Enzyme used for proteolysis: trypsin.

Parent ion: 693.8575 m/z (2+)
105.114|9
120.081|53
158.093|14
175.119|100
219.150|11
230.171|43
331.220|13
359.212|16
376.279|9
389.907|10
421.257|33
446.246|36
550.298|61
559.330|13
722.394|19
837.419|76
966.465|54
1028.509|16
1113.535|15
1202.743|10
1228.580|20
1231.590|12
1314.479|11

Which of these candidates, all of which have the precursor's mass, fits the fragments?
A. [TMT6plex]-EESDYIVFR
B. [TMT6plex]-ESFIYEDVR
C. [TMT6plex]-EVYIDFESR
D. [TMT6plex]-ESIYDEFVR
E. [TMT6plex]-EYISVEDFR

It's D: [TMT6plex]-ESIYDEFVR. Count of matched b and y ions: 5 for A, 5 for B, 3 for C, 11 for D and 4 for E.

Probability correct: 99%
Annotated peaks:
m/z 120.081: imm F
m/z 158.093: y1-NH3
m/z 175.119: y1
m/z 230.171: tag ion
m/z 331.220: a1
m/z 359.212: b1
m/z 421.257: y3
m/z 446.246: b2
m/z 550.298: y4
m/z 559.330: b3
m/z 722.394: b4
m/z 837.419: b5
m/z 966.465: b6
m/z 1028.509: y8
m/z 1113.535: b7